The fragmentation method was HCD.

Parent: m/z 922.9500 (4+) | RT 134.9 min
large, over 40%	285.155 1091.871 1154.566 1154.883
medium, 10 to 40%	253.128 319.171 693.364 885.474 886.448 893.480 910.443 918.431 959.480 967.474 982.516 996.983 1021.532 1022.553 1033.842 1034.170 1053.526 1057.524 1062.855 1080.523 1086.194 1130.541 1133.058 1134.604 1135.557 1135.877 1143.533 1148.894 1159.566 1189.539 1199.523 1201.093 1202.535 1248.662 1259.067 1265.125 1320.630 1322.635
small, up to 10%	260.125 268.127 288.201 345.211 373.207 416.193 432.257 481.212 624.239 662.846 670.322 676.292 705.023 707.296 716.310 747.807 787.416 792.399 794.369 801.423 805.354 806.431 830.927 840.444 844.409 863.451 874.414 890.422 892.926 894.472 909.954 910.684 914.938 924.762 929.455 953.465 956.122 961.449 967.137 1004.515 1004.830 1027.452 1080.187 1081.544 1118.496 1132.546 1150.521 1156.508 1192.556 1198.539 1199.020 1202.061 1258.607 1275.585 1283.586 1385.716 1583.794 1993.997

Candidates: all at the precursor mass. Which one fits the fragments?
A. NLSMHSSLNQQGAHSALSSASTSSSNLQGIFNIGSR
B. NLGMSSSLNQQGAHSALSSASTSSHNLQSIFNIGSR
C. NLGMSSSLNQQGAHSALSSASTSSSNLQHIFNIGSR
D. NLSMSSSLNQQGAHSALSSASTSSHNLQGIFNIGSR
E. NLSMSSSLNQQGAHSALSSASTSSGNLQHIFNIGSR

B.

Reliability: 99%
Labelled peaks:
- 260.125: int(AST)
- 268.127: b3-NH3+
- 285.155: b3+
- 319.171: y3+
- 416.193: b4+
- 432.257: y4+
- 693.364: y6+
- 830.927: y15++
- 886.448: y26+++
- 893.480: y8+
- 909.954: y17++
- 918.431: precursor-H2O++++
- 953.465: y18++
- 967.137: y28+++
- 996.983: y19++
- 1004.515: y9-NH3+
- 1004.830: y29+++
- 1021.532: y9+
- 1033.842: y30+++
- 1034.170: y30+++ M+1
- 1053.526: y20++
- 1062.855: y31+++
- 1080.523: y21-NH3++
- 1091.871: y32+++
- 1132.546: y22++
- 1134.604: y10+
- 1135.557: y33+++
- 1143.533: b24-H2O++
- 1154.566: y34+++
- 1201.093: y23++
- 1248.662: y11+
- 1265.125: y25++
- 1320.630: y26-NH3++
- 1385.716: y12+